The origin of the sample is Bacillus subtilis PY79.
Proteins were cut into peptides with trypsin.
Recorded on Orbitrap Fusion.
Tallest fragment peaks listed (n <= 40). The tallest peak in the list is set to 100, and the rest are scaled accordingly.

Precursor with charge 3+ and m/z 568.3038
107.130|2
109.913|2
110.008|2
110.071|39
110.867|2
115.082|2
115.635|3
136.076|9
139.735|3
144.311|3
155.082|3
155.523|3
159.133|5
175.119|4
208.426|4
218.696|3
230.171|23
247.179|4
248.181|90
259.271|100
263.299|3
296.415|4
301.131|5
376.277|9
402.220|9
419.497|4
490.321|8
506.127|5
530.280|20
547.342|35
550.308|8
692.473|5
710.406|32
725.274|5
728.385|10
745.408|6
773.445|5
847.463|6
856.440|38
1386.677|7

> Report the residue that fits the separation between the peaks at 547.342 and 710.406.
Measured gap 163.064 versus residue mass 163.063: a match to tyrosine (Y).

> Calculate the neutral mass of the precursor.
The m/z less the proton mass (1.00728), all multiplied by 3, is 1701.890 Da.

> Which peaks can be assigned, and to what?
Imm-H (110.071), b7 (856.440), y4 (547.342), y5 (710.406), intact tag (230.171), b4 (530.280), b6 (728.385), Imm-Y (136.076), b2 (402.220), y1 (376.277), y3 (490.321), y6 (847.463), internal HY (301.131), internal GP (155.082)

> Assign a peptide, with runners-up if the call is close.
[TMT6plex]-GDAGPTQHYGGGK[TMT6plex] 99%